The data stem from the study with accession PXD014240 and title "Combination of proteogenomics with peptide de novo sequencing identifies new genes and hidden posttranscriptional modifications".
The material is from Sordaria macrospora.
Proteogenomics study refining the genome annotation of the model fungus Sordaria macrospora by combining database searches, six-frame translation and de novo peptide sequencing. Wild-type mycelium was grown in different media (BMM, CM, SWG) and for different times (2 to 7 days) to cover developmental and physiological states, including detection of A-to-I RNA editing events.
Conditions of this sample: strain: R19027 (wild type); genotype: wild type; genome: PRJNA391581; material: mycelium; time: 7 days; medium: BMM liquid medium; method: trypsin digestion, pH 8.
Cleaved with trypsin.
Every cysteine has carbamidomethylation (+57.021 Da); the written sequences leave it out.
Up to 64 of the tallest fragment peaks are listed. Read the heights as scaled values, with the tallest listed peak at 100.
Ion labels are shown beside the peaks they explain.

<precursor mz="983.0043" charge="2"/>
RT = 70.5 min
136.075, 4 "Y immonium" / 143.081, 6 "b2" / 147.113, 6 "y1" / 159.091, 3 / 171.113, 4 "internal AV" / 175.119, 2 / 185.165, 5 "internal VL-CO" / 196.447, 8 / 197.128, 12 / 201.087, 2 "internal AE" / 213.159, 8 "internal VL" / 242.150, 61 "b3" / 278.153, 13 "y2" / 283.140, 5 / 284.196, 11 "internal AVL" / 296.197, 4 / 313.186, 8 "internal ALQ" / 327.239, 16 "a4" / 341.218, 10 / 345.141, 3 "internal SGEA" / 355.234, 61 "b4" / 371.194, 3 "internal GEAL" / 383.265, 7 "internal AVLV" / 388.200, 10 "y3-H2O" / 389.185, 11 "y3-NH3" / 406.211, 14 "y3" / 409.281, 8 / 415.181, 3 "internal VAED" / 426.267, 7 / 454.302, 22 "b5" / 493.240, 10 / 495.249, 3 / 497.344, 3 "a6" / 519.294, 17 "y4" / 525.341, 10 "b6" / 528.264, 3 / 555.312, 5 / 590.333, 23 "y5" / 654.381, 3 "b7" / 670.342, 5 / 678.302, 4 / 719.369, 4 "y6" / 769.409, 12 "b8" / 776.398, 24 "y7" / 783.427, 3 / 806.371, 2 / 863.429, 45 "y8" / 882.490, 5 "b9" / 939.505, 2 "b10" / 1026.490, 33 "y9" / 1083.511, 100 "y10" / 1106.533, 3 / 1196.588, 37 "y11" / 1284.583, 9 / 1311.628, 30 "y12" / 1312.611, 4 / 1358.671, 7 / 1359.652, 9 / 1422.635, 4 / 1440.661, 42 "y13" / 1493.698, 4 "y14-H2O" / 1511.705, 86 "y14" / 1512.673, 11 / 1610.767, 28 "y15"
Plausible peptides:
- AAVLVAEDLGYSGEALQMK, probability 0.99
PTMs: none; Calculated monoisotopic mass: 1963.9925 Da; Share of listed intensity explained: 85%; Bonds covered: 17 of 18; Taxon: Sordaria macrospora; Stretches of unproven order: none